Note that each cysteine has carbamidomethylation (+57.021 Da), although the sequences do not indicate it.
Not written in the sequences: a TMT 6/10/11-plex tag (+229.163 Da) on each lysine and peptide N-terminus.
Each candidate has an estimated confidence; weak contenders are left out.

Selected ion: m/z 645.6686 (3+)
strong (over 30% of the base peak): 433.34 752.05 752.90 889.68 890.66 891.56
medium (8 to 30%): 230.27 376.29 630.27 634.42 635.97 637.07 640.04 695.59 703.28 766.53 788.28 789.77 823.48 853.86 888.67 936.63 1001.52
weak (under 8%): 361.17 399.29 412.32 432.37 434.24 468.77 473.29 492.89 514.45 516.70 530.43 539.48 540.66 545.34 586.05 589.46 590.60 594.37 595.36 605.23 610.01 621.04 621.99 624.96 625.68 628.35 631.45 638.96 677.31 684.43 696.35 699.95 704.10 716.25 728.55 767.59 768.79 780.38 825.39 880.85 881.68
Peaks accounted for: 376.29 y1 +K; 433.34 y2 +G; 473.29 y6^2; 516.70 y7^2 +S; 630.27 y9^2 +VQ; 695.59 y10^2 +M; 788.28 y12^2 +AI; 361.17 b1 +M; 432.37 b2 +A; 545.34 b3 +I; 610.01 b9^2; 752.05 b11^2 +FD[+21.9819]; 780.38 b12^2 +G; 640.04 precursor-18^3; 434.24 y2+i
Call: MAIMVQSPMFDGK plus a sodium ion in place of a proton (+21.982 Da), site not determined, probability 0.70
Observed mass: 1933.984 Da

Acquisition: The origin of the sample is Homo sapiens. The protease here was trypsin. Instrument and fragmentation method: Orbitrap Fusion Lumos, CID. Fragment masses are of low resolution, good to about 0.5 m/z.